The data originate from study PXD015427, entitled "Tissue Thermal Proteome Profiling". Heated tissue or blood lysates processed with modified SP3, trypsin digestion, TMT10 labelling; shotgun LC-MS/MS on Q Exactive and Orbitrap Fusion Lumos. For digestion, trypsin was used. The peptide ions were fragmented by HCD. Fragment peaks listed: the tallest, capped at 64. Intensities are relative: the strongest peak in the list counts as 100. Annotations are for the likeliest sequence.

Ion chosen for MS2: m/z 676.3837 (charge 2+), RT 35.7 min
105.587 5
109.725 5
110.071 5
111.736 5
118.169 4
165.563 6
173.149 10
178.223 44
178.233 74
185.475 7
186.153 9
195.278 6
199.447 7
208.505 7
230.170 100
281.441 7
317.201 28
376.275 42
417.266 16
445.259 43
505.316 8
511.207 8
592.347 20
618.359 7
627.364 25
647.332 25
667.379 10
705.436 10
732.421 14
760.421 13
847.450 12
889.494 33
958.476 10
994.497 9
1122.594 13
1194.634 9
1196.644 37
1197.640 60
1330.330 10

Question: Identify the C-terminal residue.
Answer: It is lysine (K).

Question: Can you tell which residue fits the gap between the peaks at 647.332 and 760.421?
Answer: Subtraction gives 113.089, which matches the residue mass of leucine or isoleucine (L/I) (113.084).

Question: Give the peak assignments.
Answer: y(1) 376.275; y(2) 505.316; y(3) 592.347; y(4) 705.436; b(1) 317.201; b(2) 445.259; b(3) 647.332; b(4) 760.421; b(5) 847.450; y(5)-H2O 889.494; b(6)-H2O 958.476; a(2) 417.266; a(4) 732.421; precursor-H2O^2 667.379; whole tag 230.170

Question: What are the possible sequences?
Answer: (+229.16)-SQW(+15.99)LSEK(+229.16)
Posterior probability: 90%

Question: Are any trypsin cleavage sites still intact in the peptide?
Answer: The peptide contains none.

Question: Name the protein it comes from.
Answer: Glutathione S-transferase Mu 2 (Gstm2, P08010), residues 44 to 50 (not unique: other genes encoding it, 5).